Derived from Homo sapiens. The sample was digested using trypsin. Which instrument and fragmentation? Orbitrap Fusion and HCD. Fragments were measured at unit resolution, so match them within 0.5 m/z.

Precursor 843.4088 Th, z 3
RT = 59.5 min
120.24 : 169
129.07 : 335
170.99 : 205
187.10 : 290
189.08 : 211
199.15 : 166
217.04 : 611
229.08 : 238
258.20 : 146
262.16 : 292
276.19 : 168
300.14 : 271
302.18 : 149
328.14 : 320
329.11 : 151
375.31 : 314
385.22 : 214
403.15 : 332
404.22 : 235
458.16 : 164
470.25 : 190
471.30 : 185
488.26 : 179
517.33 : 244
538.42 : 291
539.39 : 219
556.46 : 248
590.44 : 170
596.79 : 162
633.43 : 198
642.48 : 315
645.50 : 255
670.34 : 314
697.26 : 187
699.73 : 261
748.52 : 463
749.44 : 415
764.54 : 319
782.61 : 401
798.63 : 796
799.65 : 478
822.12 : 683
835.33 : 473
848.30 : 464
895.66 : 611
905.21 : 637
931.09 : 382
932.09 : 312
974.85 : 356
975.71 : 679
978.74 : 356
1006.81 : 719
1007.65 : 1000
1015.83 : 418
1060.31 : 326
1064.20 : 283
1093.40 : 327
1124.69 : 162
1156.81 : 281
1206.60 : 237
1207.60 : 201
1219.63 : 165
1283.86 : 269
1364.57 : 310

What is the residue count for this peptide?
23 residues long.

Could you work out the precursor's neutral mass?
It is 2527.205 Da, since (m/z − 1.00728) × 3 gives that value.

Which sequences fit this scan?
TDEGLGFNVM[Oxidation]GGKEQNSPIYISR
Confidence: almost certain

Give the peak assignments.
120.24 is F immonium, 189.08 is a2+, 199.15 is b2-H2O+, 217.04 is b2+, 262.16 is y2+, 328.14 is b3-H2O+, 375.31 is y3+, 385.22 is b4-H2O+, 403.15 is b4+, 488.26 is a5+, 538.42 is y4+, 633.43 is y5-H2O+, 748.52 is y6+, 798.63 is y14++, 835.33 is y7+, 848.30 is y15++, 905.21 is y16++, 978.74 is y17++, 1006.81 is y18++, 1156.81 is y21++, 1206.60 is y10+, 1207.60 is y10+ isotope

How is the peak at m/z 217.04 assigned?
m/z 217.04 = b2+; the first 2 residues (TD), charge 1+.

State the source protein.
Protein lin-7 homolog A (LIN7A, O14910), residues 114 to 136.

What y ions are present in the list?
y2, y3, y4, y6, y7, y10, y14, y15, y16, y17, y18 and y21.

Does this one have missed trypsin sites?
Missed sites: 1, after K13.